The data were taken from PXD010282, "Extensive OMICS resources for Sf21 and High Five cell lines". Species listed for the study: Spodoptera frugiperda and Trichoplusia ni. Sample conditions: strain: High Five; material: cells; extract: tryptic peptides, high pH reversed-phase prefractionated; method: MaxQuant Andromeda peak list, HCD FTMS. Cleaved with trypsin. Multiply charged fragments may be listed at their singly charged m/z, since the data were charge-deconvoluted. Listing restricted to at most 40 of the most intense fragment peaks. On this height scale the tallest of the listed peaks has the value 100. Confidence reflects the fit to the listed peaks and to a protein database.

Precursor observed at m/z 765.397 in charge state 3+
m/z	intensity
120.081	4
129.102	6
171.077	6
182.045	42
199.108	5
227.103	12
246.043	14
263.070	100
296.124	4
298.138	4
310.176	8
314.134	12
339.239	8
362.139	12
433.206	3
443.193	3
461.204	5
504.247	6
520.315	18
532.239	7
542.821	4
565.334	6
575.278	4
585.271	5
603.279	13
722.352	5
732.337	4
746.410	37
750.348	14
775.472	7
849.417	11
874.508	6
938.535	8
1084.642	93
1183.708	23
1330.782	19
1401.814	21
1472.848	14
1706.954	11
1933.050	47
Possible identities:
#1 DM[Oxidation]VPESFAAFVPLKPEPIYK [near certain, 99%]
Molecular formula: C109H164N22O30S
Explained intensity: 79%
Bond coverage: 12 of 19
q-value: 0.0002
Measured neutral mass: 2293.169 Da
Stretches of unproven order: D1-M2, P4-E5, S6-F7, P12-L13, P15-E16, P17-I18, Y19-K20
Ion assignments:
120.081	4	F immonium
129.102	6	y1-H2O+
171.077	6	none
182.045	42	none
199.108	5	int PE-CO
227.103	12	int PE
246.043	14	none
263.070	100	b2+
296.124	4	int PES-H2O
298.138	4	b3-CH4SO+
310.176	8	y2+
314.134	12	int PES
339.239	8	int PLK
362.139	12	b3+
433.206	3	none
443.193	3	none
461.204	5	int PESF
504.247	6	none
520.315	18	y4+
532.239	7	int PESFA
542.821	4	y9++
565.334	6	int PLKPE
575.278	4	none
585.271	5	none
603.279	13	int PESFAA
722.352	5	none
732.337	4	none
746.410	37	y6+
750.348	14	none
775.472	7	none
849.417	11	none
874.508	6	y7+
938.535	8	none
1084.642	93	y9+
1183.708	23	y10+
1330.782	19	y11+
1401.814	21	y12+
1472.848	14	y13+
1706.954	11	y15+
1933.050	47	y17+